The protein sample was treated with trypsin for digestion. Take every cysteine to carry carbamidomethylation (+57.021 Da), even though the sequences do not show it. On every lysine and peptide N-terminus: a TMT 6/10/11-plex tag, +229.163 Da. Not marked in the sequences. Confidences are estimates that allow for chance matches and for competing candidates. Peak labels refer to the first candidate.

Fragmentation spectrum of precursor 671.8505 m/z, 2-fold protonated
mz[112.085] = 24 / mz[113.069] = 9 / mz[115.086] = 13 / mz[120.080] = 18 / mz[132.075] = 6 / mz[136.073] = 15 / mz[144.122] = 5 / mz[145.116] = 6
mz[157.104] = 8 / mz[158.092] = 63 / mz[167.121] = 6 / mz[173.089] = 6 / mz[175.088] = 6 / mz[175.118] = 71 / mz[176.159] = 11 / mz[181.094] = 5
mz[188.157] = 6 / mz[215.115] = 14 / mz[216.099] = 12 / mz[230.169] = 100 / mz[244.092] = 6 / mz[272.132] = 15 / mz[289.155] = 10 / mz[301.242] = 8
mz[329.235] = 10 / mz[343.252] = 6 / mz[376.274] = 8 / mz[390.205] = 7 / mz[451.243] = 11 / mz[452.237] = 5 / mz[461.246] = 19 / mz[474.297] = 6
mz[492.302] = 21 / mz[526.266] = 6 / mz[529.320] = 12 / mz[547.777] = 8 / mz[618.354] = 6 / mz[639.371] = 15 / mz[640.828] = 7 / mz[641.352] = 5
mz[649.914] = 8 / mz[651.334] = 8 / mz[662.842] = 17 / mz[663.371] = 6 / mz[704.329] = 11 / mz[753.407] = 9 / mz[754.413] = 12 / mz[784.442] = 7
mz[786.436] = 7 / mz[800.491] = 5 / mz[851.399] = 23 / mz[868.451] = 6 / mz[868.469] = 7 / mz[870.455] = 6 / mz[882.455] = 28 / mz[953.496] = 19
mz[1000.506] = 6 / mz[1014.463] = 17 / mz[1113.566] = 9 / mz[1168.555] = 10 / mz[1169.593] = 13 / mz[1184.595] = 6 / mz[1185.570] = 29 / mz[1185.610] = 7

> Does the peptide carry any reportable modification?
Negative.

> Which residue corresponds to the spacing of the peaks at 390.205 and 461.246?
A gap of 71.041 fits alanine (A), residue mass 71.037.

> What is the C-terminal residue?
R, arginine.

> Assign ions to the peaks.
112.085 immonium R-NH3; 120.080 immonium F; 136.073 immonium Y; 158.092 y1-NH3+; 175.118 y1+; 215.115 y2-NH3+; 216.099 internal TGG; 230.169 whole tag; 244.092 internal NE; 272.132 y3-NH3+; 301.242 a1+; 329.235 b1+; 390.205 y4+; 461.246 y5+; 474.297 b2-H2O+; 492.302 b2+; 639.371 b3+; 662.842 parent-H2O++; 704.329 y7+; 753.407 b4+; 851.399 y8+; 882.455 b5+; 953.496 b6+; 1014.463 y9+

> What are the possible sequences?
VYFNEATGGR (prob. 99%)